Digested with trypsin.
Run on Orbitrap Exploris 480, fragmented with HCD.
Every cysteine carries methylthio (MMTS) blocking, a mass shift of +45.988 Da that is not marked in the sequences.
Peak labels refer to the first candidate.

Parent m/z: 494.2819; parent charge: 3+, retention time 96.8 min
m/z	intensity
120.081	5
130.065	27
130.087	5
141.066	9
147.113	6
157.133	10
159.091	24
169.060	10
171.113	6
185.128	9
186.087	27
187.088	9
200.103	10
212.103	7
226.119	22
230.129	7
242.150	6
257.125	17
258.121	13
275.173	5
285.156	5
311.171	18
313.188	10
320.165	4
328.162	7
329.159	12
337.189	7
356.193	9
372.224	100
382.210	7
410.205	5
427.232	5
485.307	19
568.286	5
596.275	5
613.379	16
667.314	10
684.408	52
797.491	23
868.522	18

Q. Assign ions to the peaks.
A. 130.087 y1-NH3; 147.113 y1; 157.133 AL-CO internal; 159.091 imm(W); 169.060 b2-NH3; 171.113 AV internal; 185.128 AL internal; 186.087 b2; 200.103 AQ internal; 226.119 PQ internal; 242.150 QI internal; 257.125 b3; 275.173 y2; 285.156 NAV internal; 313.188 LAQ internal; 329.159 AWA internal; 356.193 b4; 372.224 y3; 410.205 b5-NH3; 427.232 b5; 485.307 y4; 596.275 b6-NH3; 613.379 y5; 667.314 b7-NH3; 684.408 y6; 797.491 y7; 868.522 y8

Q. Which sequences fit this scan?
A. ANAVAWALAQIPQK 99%

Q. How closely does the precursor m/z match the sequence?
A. m/z (calc) = 494.2805; error = +2.7 ppm.